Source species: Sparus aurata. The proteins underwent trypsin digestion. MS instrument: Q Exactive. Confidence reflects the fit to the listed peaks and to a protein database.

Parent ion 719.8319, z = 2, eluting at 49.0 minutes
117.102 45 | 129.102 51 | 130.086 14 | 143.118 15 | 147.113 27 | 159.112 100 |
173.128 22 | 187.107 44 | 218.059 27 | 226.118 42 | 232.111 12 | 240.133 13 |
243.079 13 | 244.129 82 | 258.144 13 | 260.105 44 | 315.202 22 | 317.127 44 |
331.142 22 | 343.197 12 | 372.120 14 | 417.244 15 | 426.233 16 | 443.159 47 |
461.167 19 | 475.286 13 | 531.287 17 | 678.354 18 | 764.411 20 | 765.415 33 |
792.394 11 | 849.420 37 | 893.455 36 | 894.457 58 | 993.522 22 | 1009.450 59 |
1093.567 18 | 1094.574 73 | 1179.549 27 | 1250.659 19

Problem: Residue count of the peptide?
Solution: The peptide is 13 residues long.

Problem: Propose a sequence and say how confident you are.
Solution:
- VC(cam)GLC(cam)GNFNGNVK 99%

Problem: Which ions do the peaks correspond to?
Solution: y9 = 1009.450 | y1-H2O = 129.102 | b3 = 317.127 | b2 = 260.105 | y8 = 849.420 | y11 = 1179.549 | y1 = 147.113 | internal C(cam)GL = 331.142 | y6 = 678.354 | y5 = 531.287 | y4 = 417.244 | y1-NH3 = 130.086 | y3-NH3 = 343.197 | a2 = 232.111 | y7 = 792.394

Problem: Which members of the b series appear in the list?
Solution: b2 and b3.

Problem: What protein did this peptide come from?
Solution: VWFD domain-containing protein (A0A671WTC0), residues 951 to 963.

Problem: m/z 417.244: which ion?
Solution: That peak, m/z 417.244, is y4: the last 4 residues (GNVK), charge 1+.

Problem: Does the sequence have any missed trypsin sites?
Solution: It has none.